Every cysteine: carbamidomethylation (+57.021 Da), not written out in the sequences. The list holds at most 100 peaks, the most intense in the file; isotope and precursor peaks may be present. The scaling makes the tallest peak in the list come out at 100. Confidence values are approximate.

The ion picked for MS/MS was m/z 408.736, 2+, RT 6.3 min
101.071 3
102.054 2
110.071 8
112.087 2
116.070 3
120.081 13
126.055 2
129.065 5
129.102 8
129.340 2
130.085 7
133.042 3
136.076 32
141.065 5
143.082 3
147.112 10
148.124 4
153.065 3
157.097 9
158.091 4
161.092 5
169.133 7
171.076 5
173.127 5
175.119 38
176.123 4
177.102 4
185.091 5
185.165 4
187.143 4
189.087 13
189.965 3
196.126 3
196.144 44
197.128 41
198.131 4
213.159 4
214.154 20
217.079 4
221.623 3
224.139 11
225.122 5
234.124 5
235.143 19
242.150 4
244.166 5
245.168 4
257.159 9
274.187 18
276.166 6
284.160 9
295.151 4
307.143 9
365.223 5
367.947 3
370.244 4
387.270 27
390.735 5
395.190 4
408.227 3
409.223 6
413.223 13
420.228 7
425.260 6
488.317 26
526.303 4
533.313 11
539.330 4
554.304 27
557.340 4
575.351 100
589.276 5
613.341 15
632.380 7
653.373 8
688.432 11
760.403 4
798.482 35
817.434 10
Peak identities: y1 +K at 147.112, y2 +C at 307.143, y3 +L at 420.228, y4 +L at 533.313, y5 +V at 632.380, y6^2 +P at 365.223, b2 +SP at 185.091, b3 +V at 284.160, y1-18 at 129.102, y1-17 at 130.085, a2 at 157.097, imm C(cam) at 133.042
Rank 1: SPVLLCK [about even]; or SPVILCK [about even]
Neutral mass: 815.457 Da

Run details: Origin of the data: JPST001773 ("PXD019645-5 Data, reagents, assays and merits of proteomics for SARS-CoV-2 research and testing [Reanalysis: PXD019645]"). Proteins were proteolysed with trypsin. The instrument in this experiment was Orbitrap Fusion Lumos.